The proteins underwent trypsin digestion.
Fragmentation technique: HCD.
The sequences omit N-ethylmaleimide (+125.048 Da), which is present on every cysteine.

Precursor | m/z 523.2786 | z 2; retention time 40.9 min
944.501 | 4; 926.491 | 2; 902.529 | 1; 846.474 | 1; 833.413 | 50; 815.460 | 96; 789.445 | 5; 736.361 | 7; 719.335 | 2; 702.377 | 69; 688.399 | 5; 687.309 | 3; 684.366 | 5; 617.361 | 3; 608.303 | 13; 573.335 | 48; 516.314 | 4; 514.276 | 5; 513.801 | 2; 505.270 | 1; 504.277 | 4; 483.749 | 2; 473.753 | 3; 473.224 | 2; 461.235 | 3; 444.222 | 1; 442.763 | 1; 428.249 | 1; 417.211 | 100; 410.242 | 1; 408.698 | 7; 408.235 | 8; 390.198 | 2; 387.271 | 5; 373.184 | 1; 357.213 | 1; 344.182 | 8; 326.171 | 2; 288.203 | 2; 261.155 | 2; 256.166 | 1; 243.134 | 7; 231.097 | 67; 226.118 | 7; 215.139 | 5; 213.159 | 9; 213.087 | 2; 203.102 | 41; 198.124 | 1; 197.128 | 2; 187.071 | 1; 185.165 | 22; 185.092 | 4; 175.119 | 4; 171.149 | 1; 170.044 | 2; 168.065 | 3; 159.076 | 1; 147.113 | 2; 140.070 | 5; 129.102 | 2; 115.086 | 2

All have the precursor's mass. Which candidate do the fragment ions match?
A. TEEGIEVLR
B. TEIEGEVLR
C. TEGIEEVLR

B; TEIEGEVLR. Matched b and y fragment ions: 8 for A, 12 for B and 8 for C.

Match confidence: very strong, 99%
Marked peaks: 815.460 -> y7, 702.377 -> y6, 231.097 -> b2, 573.335 -> y5, 203.102 -> a2, 185.165 -> int. VL-CO, 213.159 -> int. VL, 408.235 -> y7²⁺, 344.182 -> b3, 243.134 -> int. EI, 215.139 -> int. EI-CO, 387.271 -> y3, 514.276 -> prec-H2O²⁺, 684.366 -> y6-H2O, 175.119 -> y1, 944.501 -> y8, 516.314 -> y4, 473.224 -> b4, 288.203 -> y2, 926.491 -> y8-H2O, 213.087 -> b2-H2O, 326.171 -> b3-H2O, 159.076 -> int. EG-CO, 187.071 -> int. EG